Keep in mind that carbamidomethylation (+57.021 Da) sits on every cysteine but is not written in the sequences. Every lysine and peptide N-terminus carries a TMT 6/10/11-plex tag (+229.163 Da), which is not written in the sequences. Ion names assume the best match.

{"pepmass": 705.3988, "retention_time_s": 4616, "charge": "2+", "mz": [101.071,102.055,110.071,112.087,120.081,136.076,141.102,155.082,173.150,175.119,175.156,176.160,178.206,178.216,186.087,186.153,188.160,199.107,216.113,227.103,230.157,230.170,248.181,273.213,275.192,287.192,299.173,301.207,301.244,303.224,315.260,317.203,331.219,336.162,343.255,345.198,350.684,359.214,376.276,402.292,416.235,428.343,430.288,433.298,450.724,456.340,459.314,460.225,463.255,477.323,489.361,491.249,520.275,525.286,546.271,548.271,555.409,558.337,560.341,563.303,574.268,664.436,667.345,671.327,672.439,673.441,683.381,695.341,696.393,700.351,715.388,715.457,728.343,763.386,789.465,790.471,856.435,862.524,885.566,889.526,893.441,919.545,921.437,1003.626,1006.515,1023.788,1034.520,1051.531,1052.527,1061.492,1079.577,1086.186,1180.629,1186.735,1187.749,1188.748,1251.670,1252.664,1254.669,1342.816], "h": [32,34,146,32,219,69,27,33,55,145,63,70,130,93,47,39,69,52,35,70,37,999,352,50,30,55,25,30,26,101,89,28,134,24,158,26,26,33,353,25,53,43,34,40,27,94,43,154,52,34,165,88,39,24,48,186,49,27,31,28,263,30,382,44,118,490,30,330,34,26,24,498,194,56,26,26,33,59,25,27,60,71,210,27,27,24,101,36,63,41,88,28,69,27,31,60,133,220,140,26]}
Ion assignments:
376.276: y1 +K
489.361: y2 +I
715.457: y4 +PE
862.524: y5 +F
919.545: y6 +G
1079.577: y7 +C
331.219: b1 +T
491.249: b2 +C
548.271: b3 +G
695.341: b4 +F
921.437: b6 +PE
1034.520: b7 +I
303.224: a1
463.255: a2
520.275: a3
667.345: a4
893.441: a6
696.393: precursor-H2O++
102.055: imm. E
120.081: imm. F
230.170: intact tag
Possible sequences:
1. TCGFPEIK | 0.99
Modified residues: only the fixed ones | Formula: C58[13C]8H106N12[15N]2O17S | Monoisotopic mass: 1408.7790 Da | Explained intensity: 44% | Protein: Sushi domain-containing protein (LOC101085428, A0ABI7WAM4) | Protein's organism: Felis catus | Order not fixed by the main ion series: P5-E6

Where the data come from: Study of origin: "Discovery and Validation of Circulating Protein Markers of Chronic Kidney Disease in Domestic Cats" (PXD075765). Sample organism: Felis catus. Protein digestion was performed with trypsin. Instrument | Orbitrap Fusion Lumos.